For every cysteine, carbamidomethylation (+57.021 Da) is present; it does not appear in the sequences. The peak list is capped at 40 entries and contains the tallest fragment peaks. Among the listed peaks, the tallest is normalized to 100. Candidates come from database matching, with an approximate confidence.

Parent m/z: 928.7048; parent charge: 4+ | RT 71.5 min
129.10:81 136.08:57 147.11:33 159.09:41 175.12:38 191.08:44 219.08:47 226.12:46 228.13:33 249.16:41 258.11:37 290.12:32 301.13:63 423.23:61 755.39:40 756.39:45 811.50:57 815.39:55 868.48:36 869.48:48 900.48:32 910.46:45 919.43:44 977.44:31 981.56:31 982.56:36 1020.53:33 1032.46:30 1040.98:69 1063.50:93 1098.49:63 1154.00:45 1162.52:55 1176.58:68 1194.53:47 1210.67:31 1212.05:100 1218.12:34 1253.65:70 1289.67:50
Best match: KGDVYLNTGDLIVQDQDNFLYFWDRTGDTFR
Confidence: 0.90
Alternative assignments: none in contention
Molecular formula: C168H243N43O53 | Monoisotopic mass: 3710.7641 Da | Mass error: +7.0 ppm | Share of listed intensity explained: 44% | Cleavages seen: 9 of 30 | From protein: Long-chain fatty acid transport protein 6 (SLC27A6, Q9Y2P4) | Residues: 455-485
Fragment annotation:
ion	m/z
y1	175.12
y3	423.23
y14 2+	919.43
y16 2+	1040.98
y17 2+	1098.49
y18 2+	1162.52
y19 2+	1212.05
b10	1063.50
b11	1176.58
b12	1289.67
y16-NH3 2+	1032.46
y18-NH3 2+	1154.00
internal LN	228.13
Imm-Y	136.08
Imm-W	159.09

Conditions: The sample derives from Homo sapiens. Conditions of this sample: clinical group: histologically normal; time: fetal; material: testis; extract: basic reversed-phase peptide fractionation; method: basic reversed-phase fractionation, LTQ Orbitrap Elite; fraction: 23. Peptides were generated by digestion with trypsin. The method of fragmentation was HCD.